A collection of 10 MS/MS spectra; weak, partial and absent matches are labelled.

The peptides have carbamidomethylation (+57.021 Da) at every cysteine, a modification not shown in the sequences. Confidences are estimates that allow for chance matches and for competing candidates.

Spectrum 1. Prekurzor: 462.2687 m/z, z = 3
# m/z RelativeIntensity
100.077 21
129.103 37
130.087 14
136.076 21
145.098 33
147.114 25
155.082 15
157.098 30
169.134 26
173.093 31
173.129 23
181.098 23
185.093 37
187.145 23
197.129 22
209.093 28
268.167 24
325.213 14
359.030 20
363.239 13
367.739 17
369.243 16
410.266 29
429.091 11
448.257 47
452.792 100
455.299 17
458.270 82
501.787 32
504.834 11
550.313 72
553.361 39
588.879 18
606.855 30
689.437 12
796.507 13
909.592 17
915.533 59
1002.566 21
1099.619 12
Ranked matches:
* ATLPSPEKLPGFK [secure]
Mods: none
Molecular formula: C65H105N15O18
Share of listed intensity explained: 54%
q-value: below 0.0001
Protein: Ubiquitin-like modifier-activating enzyme 1 (UBA1, A3KMV5)
Residues: 831-843
Matched peaks:
  147.11 y1
  448.26 y4
  689.44 y6
  915.53 y8
  458.27 y8^2+
  1002.57 y9
  501.79 y9^2+
  1099.62 y10
  550.31 y10^2+
  606.86 y11^2+
  173.09 b2
  129.10 y1-18
  130.09 y1-17
  155.08 b2-18
  268.17 b3-18
  145.10 a2
  157.10 PS-28 internal
  185.09 PS internal

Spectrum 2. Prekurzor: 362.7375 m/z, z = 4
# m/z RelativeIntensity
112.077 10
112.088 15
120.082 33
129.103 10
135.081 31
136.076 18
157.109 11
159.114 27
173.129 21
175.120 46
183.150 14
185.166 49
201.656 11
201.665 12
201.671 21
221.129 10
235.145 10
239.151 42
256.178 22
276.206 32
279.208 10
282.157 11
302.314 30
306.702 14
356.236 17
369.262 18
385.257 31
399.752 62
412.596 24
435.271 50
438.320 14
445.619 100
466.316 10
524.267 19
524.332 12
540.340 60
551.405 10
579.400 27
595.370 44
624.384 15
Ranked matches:
* LVRPLASVARPLR [secure]
Mods: none
Molecular formula: C65H118N22O15
Share of listed intensity explained: 62%
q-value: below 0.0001
Protein: Bone morphogenetic protein 15 (BMP15, Q6PX77)
Residues: 97-109
Matched peaks:
  175.12 y1
  385.26 y3
  306.70 y5^2+
  356.24 y6^2+
  399.75 y7^2+
  435.27 y8^2+
  540.34 y10^2+
  412.60 y11^3+
  445.62 y12^3+
  369.26 b3
  466.32 b4
  579.40 b5
  157.11 y1-18
  524.33 y4-17
  595.37 y5-17
  185.17 a2
  438.32 a4
  551.41 a5
  256.18 VR internal
  112.09 imm. R-17

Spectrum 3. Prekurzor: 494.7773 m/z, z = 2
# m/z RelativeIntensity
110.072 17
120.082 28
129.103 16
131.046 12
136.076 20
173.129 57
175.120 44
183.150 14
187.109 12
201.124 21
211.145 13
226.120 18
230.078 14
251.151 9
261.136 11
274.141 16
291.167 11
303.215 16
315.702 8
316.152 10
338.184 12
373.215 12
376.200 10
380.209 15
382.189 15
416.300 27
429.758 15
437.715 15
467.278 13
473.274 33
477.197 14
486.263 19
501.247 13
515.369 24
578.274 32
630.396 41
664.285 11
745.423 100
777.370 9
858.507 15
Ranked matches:
* SVGELVTQR [uncertain]
* EIDVEVRK selected as M+1 [outside chance]
Matched peaks, assuming the first:
  175.12 y1
  745.42 y6
  373.22 y6^2+
  187.11 b2
  486.26 b5
  226.12 b3-18

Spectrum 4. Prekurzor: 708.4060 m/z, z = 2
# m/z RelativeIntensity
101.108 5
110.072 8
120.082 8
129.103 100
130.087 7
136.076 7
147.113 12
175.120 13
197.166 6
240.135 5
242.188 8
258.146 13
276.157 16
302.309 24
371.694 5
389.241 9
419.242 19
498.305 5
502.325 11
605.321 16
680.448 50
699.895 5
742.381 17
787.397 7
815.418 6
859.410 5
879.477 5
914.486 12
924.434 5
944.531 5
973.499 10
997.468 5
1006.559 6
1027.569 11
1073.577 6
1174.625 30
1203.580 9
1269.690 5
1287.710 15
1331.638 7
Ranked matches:
* KLTEDDLVLLEK [secure]
Mods: none
Molecular formula: C63H110N14O22
Share of listed intensity explained: 54%
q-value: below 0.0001
Protein: Phospholipase A-2-activating protein (PLAA, A7Z055)
Residues: 568-579
Matched peaks:
  147.11 y1
  276.16 y2
  389.24 y3
  502.33 y4
  944.53 y8
  1073.58 y9
  1174.63 y10
  1287.71 y11
  242.19 b2
  815.42 b7
  914.49 b8
  1027.57 b9
  1269.69 b11
  129.10 y1-18
  130.09 y1-17
  258.15 y2-18
  101.11 a1
  699.90 p-17^2+

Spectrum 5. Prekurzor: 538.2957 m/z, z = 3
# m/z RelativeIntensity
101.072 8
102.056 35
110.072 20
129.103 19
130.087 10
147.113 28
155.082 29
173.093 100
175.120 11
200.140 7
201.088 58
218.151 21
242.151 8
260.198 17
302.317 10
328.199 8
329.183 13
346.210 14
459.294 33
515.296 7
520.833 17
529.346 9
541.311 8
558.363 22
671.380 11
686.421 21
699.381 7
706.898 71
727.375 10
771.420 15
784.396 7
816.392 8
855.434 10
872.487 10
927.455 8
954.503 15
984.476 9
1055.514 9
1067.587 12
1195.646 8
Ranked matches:
* AEAARIEGEGAVLQAK [secure]
Mods: none
Molecular formula: C68H117N21O24
Share of listed intensity explained: 73%
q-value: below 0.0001
Protein: Major vault protein (MVP, Q3SYU9)
Residues: 730-745
Matched peaks:
  147.11 y1
  218.15 y2
  346.21 y3
  459.29 y4
  558.36 y5
  686.42 y7
  872.49 y9
  671.38 y13^2+
  706.90 y14^2+
  771.42 y15^2+
  201.09 b2
  927.46 b9
  984.48 b10
  1055.51 b11
  129.10 y1-18
  130.09 y1-17
  200.14 y2-18
  328.20 y3-18
  329.18 y3-17
  173.09 a2
  242.15 LQ internal
  101.07 imm. Q
  102.06 imm. E

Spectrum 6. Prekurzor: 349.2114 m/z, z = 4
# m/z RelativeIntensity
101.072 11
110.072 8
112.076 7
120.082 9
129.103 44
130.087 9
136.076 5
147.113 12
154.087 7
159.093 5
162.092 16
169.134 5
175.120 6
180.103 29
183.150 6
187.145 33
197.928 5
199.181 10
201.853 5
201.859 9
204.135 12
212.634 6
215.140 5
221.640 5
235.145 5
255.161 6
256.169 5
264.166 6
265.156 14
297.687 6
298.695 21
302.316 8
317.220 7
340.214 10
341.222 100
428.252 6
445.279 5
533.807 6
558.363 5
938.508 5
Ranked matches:
* TLLKNEHIQIGK [secure]
Mods: none
Molecular formula: C62H108N18O18
Share of listed intensity explained: 34%
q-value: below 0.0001
Matched peaks:
  147.11 y1
  204.14 y2
  317.22 y3
  445.28 y4
  558.36 y5
  938.51 y8
  533.81 y9^2+
  215.14 b2
  129.10 y1-18
  130.09 y1-17
  428.25 y4-17
  187.15 a2
  101.07 imm. Q
  110.07 imm. H

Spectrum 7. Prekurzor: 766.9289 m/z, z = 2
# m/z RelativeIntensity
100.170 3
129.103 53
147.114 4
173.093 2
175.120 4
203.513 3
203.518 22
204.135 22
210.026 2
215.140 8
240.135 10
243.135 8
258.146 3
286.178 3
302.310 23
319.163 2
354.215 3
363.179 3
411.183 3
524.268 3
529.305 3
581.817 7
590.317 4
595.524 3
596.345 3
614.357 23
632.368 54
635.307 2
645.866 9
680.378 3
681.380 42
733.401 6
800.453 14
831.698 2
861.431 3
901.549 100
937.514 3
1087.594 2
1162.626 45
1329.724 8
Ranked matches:
* IEKPGAHPLSLADGK [secure]
Mods: none
Molecular formula: C68H113N19O21
Share of listed intensity explained: 38%
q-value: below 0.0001
Protein: E3 ubiquitin-protein ligase UHRF (UHRF2, F1MFX7)
Residues: 309-323
Matched peaks:
  147.11 y1
  204.14 y2
  319.16 y3
  590.32 y6
  800.45 y8
  937.51 y9
  1162.63 y12
  581.82 y12^2+
  645.87 y13^2+
  243.14 b2
  596.35 b6
  733.40 b7
  1329.72 b13
  129.10 y1-18
  215.14 a2
  354.22 KPGA internal
  363.18 PGAH internal

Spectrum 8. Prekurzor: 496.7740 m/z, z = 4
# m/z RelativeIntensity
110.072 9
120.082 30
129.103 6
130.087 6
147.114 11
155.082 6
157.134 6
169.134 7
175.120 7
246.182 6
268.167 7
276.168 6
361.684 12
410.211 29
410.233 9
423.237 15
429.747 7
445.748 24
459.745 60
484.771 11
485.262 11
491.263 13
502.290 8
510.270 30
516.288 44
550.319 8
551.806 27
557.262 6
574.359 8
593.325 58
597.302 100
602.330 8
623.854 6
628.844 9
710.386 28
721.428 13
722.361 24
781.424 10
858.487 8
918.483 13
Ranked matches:
* RLEHGEPVLATAISSFTR [secure]
Mods: none
Molecular formula: C87H142N26O27
Share of listed intensity explained: 65%
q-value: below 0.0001
Protein: Transducin-like enhancer protein 6 (TLE6, A0AAA9ST08)
Residues: 314-331
Matched peaks:
  175.12 y1
  276.17 y2
  423.24 y3
  510.27 y4
  597.30 y5
  710.39 y6
  781.42 y7
  722.36 b6
  361.68 b6^2+
  410.21 b7^2+
  918.48 b8
  459.75 b8^2+
  516.29 b9^2+
  551.81 b10^2+
  602.33 b11^2+
  628.84 b12-18^2+
  110.07 imm. H
  120.08 imm. F

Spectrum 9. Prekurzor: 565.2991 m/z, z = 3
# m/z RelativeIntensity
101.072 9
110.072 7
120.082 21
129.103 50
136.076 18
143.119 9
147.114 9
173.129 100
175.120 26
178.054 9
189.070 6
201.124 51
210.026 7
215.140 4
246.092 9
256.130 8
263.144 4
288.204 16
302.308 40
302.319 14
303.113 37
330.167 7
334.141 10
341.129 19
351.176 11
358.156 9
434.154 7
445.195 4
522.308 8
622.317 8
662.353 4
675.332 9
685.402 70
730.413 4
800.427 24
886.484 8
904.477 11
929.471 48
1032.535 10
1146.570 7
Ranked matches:
* KFSDAIQTKEEEIR [probable]
Mods: none
Molecular formula: C73H120N20O26
Share of listed intensity explained: 15%
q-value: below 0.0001
Protein: Golgin B1 (GOLGB1, A0AAA9SMB5)
Residues: 2224-2237
Matched peaks:
  175.12 y1
  288.20 y2
  675.33 y5
  904.48 y7
  1032.54 y8
  662.35 b6
  101.07 imm. Q
  120.08 imm. F

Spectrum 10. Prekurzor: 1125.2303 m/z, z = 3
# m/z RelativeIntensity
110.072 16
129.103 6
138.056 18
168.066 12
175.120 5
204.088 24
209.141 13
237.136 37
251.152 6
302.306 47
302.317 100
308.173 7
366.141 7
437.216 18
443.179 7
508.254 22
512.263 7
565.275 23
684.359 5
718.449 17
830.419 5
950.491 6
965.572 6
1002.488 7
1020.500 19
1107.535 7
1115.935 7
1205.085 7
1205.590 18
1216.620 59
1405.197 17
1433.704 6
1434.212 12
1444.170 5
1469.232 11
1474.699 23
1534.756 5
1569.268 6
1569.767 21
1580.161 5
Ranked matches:
* HVAEAGPPAGAEATSQPSEELKPASESQESLLR [probable]
Mods: none
Molecular formula: C142H229N41O54
Share of listed intensity explained: 49%
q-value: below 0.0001
Protein: PIWIL3 (PIWIL3, E1B838)
Residues: 72-104
Matched peaks:
  175.12 y1
  1216.62 y11
  950.49 y17^2+
  1405.20 y27^2+
  1433.70 y28^2+
  1469.23 y29^2+
  1569.27 y31^2+
  237.14 b2
  308.17 b3
  437.22 b4
  508.25 b5
  565.28 b6
  830.42 b9
  1474.70 b16
  209.14 a2
  443.18 PSEE internal
  684.36 PSEELK internal
  110.07 imm. H
  1434.21 y28^2+ isotope
  1569.77 y31^2+ isotope

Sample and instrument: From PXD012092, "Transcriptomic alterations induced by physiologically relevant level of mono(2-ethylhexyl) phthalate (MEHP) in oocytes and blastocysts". Organism: Bos taurus. Conditions of this sample: material: in vitro matured oocytes (pool of 200). The digesting enzyme was trypsin. Instrument for these spectra: Q Exactive.